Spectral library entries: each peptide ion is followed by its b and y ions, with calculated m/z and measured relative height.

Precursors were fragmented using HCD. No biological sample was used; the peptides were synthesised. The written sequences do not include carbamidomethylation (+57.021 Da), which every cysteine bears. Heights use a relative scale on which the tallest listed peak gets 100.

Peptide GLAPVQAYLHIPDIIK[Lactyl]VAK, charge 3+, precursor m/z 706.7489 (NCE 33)
147.113 12 y1+
171.113 60 b2+
218.150 11 y2+
242.150 18 b3+
317.218 7 y3+
339.203 3 b4+
478.295 18 y8++
517.334 11 y4+
534.837 2 y9++
603.366 3 y10++
630.419 8 y5+
688.372 3 b13++
741.440 2 y12++
743.503 9 y6+
776.958 4 y13++
840.988 11 y14++
858.529 5 y7+
890.522 9 y15++
939.048 20 y16++
955.582 100 y8+
974.567 5 y17++
1068.666 15 y9+
1205.725 19 y10+
1318.809 7 y11+
1481.873 2 y12+
1552.910 3 y13+

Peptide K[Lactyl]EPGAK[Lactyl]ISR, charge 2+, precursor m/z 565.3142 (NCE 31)
175.119 13 y1+
262.151 4 y2+
288.179 1 y4++
323.698 1 y5++
330.166 26 b2+
375.235 4 y3+
400.735 91 y7++
427.219 2 b3+
484.240 2 b4+
575.351 2 y4+
646.388 2 y5+
703.410 9 y6+
800.462 100 y7+
929.505 3 y8+
955.509 1 b8+

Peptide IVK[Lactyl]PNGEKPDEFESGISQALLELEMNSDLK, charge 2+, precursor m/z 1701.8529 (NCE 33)
260.197 73 y2+
375.224 45 y3+
413.276 56 b3+
462.256 53 y4+
707.339 85 y6+
836.382 90 y7+
949.466 100 y8+
950.470 68 b17++
1078.509 48 y9+

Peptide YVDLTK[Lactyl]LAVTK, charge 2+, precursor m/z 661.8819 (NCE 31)
147.113 31 y1+
248.160 18 y2+
263.139 60 b2+
347.229 13 y3+
378.166 41 b3+
418.266 29 y4+
473.303 18 y8++
580.350 3 y10++
731.466 35 y6+
792.414 5 b6+
832.514 33 y7+
945.598 13 y8+
1060.625 100 y9+

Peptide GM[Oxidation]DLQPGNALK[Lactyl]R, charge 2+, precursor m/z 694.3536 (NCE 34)
175.119 13 y1+
205.064 8 b2+
320.091 36 b3+
375.235 3 y2+
414.240 1 y7++
433.175 7 b4+
488.319 2 y3+
559.356 2 y4+
730.421 4 y6+
827.473 100 y7+
955.532 14 y8+
1068.616 4 y9+
1183.643 5 y10+

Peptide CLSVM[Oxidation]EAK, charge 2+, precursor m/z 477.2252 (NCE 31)
147.113 24 y1+
218.150 14 y2+
297.152 2 y5++
347.193 6 y3+
361.154 1 b3+
397.210 1 y7++
460.222 1 b4+
494.228 24 y4+
593.296 14 y5+
680.328 100 y6+
736.300 1 b6+
793.412 8 y7+

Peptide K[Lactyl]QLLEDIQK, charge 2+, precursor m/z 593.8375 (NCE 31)
147.113 75 y1+
275.171 30 y2+
329.182 100 b2+
388.255 29 y3+
400.213 1 b6++
442.266 56 b3+
503.282 23 y4+
555.350 1 b4+
632.325 20 y5+
684.393 15 b5+
745.409 25 y6+
799.420 7 b6+
858.493 41 y7+
986.552 7 y8+
1040.562 1 b8+

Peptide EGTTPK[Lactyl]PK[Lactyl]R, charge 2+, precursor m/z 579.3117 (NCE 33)
175.119 7 y1+
187.071 3 b2+
288.119 3 b3+
336.706 1 y4++
375.235 1 y2+
385.232 44 y5++
389.167 1 b4+
435.756 7 y6++
472.288 43 y3+
486.219 1 b5+
672.404 8 y4+
686.336 1 b6+
769.457 100 y5+
870.504 10 y6+
971.552 2 y7+
983.504 1 b8+
1028.573 1 y8+

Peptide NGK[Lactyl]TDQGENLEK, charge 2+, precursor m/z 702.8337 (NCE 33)
147.113 36 y1+
276.155 18 y2+
372.188 26 b3+
389.239 23 y3+
689.346 54 y6+
817.405 100 y7+
1290.617 7 y11+

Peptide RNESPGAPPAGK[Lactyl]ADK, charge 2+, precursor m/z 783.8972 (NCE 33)
147.113 22 y1+
262.140 27 y2+
333.177 40 y3+
487.226 21 b4+
712.337 100 b7+
855.457 100 y8+
977.480 24 b10+

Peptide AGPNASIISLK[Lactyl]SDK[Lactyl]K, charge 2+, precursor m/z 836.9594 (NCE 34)
129.066 8 b2+
147.113 48 y1+
226.119 15 b3+
340.162 39 b4+
347.229 52 y2+
411.199 21 b5+
549.288 51 y4+
749.404 31 y5+
862.488 26 y6+
949.520 88 y7+
1062.604 100 y8+
1175.688 39 y9+
1262.720 64 y10+
1333.757 18 y11+